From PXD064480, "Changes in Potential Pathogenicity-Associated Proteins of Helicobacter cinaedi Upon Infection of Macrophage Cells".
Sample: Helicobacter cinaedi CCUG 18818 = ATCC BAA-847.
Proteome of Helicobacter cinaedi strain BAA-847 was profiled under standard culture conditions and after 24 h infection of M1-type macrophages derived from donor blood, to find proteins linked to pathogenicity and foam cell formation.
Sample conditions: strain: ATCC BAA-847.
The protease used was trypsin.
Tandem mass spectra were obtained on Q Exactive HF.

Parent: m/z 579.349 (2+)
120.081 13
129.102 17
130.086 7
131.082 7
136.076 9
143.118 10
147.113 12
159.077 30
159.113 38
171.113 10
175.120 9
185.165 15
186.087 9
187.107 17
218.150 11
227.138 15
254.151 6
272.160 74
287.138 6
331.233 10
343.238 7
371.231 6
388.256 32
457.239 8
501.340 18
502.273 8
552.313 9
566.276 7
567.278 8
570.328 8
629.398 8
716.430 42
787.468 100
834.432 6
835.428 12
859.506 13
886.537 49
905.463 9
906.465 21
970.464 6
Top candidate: TGLVASQLGLAK
Conf.: 99%
Mods: none
Formula: C51H92N14O16
Calculated monoisotopic mass: 1156.6816 Da
Share of listed intensity explained: 64%
Backbone bonds with an ion: 10 of 11
Taxon: Helicobacter cinaedi
Observed mass: 1156.683 Da
Order not shown by the fragments: T1-G2
Peak annotations:
* 787.468 = y8
* 272.160 = b3
* 886.537 = y9
* 716.430 = y7
* 388.256 = y4
* 159.077 = b2
* 501.340 = y5
* 129.102 = y1-H2O
* 147.113 = y1
* 218.150 = y2
* 171.113 = int(GL)
* 143.118 = int(GL-CO)
* 331.233 = y3
* 629.398 = y6
* 130.086 = y1-NH3
* 131.082 = a2
* 254.151 = b3-H2O
* 371.231 = b4